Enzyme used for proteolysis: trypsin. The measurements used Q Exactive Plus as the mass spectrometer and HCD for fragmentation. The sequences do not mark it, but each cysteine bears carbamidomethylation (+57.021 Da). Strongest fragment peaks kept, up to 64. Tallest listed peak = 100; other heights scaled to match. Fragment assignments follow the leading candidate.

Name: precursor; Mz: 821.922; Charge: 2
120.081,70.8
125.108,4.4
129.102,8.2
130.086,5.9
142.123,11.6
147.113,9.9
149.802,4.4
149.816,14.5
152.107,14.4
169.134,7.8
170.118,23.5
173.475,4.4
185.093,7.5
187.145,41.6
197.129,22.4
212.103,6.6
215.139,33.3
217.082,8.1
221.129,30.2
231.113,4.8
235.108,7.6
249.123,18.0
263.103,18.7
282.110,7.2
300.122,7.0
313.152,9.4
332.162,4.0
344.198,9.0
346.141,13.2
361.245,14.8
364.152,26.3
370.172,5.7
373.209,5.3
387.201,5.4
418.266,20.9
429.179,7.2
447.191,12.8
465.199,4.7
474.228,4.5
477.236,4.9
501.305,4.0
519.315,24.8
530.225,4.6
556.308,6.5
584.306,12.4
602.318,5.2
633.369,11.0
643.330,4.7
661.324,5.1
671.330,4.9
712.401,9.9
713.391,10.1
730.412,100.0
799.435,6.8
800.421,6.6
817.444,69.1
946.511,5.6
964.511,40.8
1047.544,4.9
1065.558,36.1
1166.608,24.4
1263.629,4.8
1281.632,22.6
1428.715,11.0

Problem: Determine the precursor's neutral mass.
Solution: It comes to 1641.829 Da, via (m/z − 1.00728) × 2.

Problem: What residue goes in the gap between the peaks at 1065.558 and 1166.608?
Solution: A difference of 101.050 is observed; it matches threonine (T), residue mass 101.048.

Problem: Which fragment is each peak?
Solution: y1 +K 147.113, y2 +K(+86.04) 361.245, y3 +G 418.266, y4 +T 519.315, y6 +PN 730.412, y7 +S 817.444, y8 +F 964.511, y9 +T 1065.558, y10 +T 1166.608, y11 +D 1281.632, y12 +F 1428.715, b2 +LT 215.139, b4 +FD 477.236, y1-18 129.102, y1-17 130.086, y4-18 501.305, y6-18 712.401, y6-17 713.391, y7-18 799.435, y7-17 800.421, y8-18 946.511, y9-18 1047.544, y11-18 1263.629, b2-18 197.129, b3-18 344.198, b6-18 661.324, a2 187.145, int SP 185.093, int PN 212.103, int DT 217.082, int TF-28 221.129, int TF-18 231.113, int FS 235.108, int TF 249.123, int FD 263.103, int PNT 313.152, int FSP 332.162, int TFD-18 346.141, int TFD 364.152, int PNTG 370.172, int TGK(+86.04) 373.209, int TFDT 465.199, int PNTGK(+86.04) 584.306, imm(F) 120.081

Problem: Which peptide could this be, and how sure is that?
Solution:
  LTFDTTFSPNTGK(+86.04)K - 90%

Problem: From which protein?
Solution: Non-selective voltage-gated ion channel VDAC2 (Vdac2, Q60930), residues 109 to 122.

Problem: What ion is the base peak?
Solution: The ion y6 accounts for m/z 730.412: the last 6 residues (PNTGKK), charge 1+.

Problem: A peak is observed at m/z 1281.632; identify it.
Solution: The ion observed at m/z 1281.632 is y11. It represents the last 11 residues (DTTFSPNTGKK), charge 1+.

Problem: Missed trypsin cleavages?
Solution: It has none.